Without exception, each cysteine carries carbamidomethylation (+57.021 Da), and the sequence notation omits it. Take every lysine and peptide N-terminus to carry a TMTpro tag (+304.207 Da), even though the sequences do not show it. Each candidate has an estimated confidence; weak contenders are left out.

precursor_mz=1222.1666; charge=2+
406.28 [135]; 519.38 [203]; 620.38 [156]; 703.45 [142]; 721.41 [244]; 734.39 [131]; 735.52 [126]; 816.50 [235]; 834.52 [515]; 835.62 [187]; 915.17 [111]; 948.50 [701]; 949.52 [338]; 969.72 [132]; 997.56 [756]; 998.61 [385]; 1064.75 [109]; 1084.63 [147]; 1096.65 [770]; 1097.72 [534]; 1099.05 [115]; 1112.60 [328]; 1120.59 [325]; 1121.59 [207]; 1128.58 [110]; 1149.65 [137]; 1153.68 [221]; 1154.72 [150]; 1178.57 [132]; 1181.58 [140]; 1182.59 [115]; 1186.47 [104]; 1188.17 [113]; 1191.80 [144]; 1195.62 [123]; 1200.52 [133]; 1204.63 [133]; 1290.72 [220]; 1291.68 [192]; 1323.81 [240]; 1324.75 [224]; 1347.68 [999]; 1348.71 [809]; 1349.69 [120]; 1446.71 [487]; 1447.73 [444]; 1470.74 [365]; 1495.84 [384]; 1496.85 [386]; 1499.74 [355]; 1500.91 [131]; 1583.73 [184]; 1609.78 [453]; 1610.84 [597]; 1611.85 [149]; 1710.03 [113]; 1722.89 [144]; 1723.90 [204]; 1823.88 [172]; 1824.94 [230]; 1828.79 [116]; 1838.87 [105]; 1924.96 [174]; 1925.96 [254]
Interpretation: TITTLYVGGLGDTITETDLR - almost certain, 99%
PTMs: only the fixed ones; Molecular formula: C101[13C]7H180N24[15N]2O37; Calculated mass: 2442.3178 Da; Intensity explained: 72%; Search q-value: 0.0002; Protein's organism: Homo sapiens; Stretches of unproven order: G9-L10, G11-D12, T13-I14, T15-R20
Ions assigned: y6+ (734.39), y8+ (948.50), y10+ (1120.59), y12+ (1290.72), y13+ (1347.68), y14+ (1446.71), y15+ (1609.78), y16+ (1722.89), y17+ (1823.88), y18+ (1924.96), b1+ (406.28), b2+ (519.38), b3+ (620.38), b4+ (721.41), b5+ (834.52), b6+ (997.56), b7+ (1096.65), b8+ (1153.68), b10+ (1323.81), b12+ (1495.84), b14+ (1710.03), b4-H2O+ (703.45), b5-H2O+ (816.50), b5+ isotope (835.62), y8+ isotope (949.52), b6+ isotope (998.61), b7+ isotope (1097.72), y10+ isotope (1121.59), b8+ isotope (1154.72), y12+ isotope (1291.68), b10+ isotope (1324.75), y13+ isotope (1348.71), y14+ isotope (1447.73), b12+ isotope (1496.85), y17+ isotope (1824.94), y18+ isotope (1925.96)

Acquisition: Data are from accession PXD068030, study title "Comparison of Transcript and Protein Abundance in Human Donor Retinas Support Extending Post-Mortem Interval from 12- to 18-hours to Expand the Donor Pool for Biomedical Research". The specimen is from Homo sapiens. Conditions of this sample: material: retina (macular punch inferior to fovea); mixed in multiplex: post-mortem interval 12 h and 18 h, 7 donors; fraction: high pH fraction 27% acetonitrile. Digest: trypsin. Fragmentation was carried out by CID, with Orbitrap Eclipse as the instrument. MS2 resolution: low (0.5 m/z tolerance).